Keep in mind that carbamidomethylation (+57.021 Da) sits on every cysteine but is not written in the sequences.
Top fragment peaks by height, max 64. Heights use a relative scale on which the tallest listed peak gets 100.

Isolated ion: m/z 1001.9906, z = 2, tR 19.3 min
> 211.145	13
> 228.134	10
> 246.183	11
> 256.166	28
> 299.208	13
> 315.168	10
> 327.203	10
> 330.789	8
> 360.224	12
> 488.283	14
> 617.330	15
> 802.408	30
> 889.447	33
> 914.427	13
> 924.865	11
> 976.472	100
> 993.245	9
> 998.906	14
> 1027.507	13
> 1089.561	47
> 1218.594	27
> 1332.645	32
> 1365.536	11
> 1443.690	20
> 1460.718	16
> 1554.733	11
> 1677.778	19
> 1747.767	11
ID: VGVASEQNEISSGQEQNVK
Confidence: 99%
Mods: none
Theoretical neutral mass: 2001.9603 Da
Mass error: +3.2 ppm
Neutral mass: 2001.967 Da
Order not fixed by the main ion series: V1-V3, S5-E6, G13-Q14, V18-K19
Assignments: 228.134 [internal GVA], 246.183 [y2], 256.166 [b3], 299.208 [a4], 315.168 [internal GVAS], 327.203 [b4], 360.224 [y3], 488.283 [y4], 617.330 [y5], 802.408 [y7], 889.447 [y8], 914.427 [b9], 976.472 [y9], 1027.507 [b10], 1089.561 [y10], 1218.594 [y11], 1332.645 [y12], 1443.690 [y13-NH3], 1460.718 [y13]

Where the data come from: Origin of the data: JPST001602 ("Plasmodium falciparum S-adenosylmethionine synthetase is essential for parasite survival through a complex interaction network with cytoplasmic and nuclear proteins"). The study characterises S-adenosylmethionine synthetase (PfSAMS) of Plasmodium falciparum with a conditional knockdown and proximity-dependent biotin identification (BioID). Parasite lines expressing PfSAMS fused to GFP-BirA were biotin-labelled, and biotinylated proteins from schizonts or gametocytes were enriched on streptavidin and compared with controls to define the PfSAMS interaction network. Conditions of this sample: organism: Plasmodium falciparum; strain: NF54; extract: streptavidin pull-down of biotinylated proteins; method: nanoLC-MS/MS Orbitrap Exploris 480 DDA positive mode. Digestion of the proteins employed trypsin. Frag. method: HCD.